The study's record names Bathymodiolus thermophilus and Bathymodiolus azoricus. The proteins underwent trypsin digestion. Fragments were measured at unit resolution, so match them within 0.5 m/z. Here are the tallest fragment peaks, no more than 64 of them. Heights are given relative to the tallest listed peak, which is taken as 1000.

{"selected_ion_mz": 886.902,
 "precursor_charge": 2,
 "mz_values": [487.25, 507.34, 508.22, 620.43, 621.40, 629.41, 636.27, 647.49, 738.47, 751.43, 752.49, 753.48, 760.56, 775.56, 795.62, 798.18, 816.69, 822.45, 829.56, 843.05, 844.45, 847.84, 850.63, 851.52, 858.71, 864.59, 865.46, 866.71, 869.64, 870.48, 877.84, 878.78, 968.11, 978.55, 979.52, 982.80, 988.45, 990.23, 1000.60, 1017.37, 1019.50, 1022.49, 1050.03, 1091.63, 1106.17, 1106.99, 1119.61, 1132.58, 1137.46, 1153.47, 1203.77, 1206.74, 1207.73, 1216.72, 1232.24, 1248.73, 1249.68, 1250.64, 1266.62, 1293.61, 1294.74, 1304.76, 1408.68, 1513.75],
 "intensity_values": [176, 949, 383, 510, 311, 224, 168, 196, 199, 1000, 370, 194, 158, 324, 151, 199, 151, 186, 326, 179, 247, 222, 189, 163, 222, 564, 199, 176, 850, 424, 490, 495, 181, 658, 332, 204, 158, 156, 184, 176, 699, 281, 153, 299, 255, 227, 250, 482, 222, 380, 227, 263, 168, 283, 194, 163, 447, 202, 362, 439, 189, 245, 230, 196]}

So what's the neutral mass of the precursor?
1771.789 Da, which is the difference m/z − 1.00728 multiplied by 2.

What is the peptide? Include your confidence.
- YSNDSDLNLMISASDK	99%

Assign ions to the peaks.
507.34 (y5), 620.43 (y6), 751.43 (y7), 864.59 (y8), 978.55 (y9), 1091.63 (y10), 1206.74 (y11), 1293.61 (y12), 647.49 (y12++), 1408.68 (y13), 1022.49 (b9), 1153.47 (b10), 1266.62 (b11), 877.84 (parent-H2O++), 878.78 (parent-NH3++), 508.22 (y5 iso1), 752.49 (y7 iso1), 865.46 (y8 iso1), 979.52 (y9 iso1), 1207.73 (y11 iso1), 1294.74 (y12 iso1)

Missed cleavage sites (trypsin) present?
Count: 0.

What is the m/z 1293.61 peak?
At m/z 1293.61 the ion is y12, which denotes the last 12 residues (SDLNLMISASDK), charge 1+.

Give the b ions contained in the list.
b9, b10 and b11.

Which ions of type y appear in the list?
y5, y6, y7, y8, y9, y10, y11, y12 and y13.